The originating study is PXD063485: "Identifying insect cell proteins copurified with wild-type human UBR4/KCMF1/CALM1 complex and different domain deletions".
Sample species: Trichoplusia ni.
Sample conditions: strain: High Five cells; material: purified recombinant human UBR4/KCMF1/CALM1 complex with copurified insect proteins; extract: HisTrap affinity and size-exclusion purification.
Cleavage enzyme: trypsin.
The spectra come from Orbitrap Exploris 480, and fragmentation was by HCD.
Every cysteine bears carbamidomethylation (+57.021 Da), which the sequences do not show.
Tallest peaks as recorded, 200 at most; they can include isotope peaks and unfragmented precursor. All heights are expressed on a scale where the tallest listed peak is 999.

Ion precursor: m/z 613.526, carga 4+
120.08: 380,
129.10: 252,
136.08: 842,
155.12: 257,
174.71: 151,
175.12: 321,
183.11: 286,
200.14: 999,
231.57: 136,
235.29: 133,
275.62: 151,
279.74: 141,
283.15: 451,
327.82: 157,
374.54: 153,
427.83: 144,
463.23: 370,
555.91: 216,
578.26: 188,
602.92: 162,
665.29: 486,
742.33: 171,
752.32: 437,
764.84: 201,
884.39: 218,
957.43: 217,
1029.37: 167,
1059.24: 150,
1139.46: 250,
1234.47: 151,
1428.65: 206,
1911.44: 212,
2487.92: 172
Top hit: NLYFFTHNFKEEESSDSNSR (confidence 0.90)
Calculated mass: 2450.0775 Da
Cleavages seen: 9 of 19
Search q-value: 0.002
Source protein: NFX1-type zinc finger-containing protein 1-like (LOC113498514, A0A7E5W1E6)
Position in protein: 1023-1042
Protein's organism: Trichoplusia ni
Precursor neutral mass: 2450.075 Da
Peaks accounted for:
120.08  imm. F
136.08  imm. Y
175.12  y1
200.14  a2
463.23  y4
555.91  y14³⁺
578.26  y5
665.29  y6
752.32  y7
764.84  y13²⁺
957.43  y16²⁺
1139.46  y10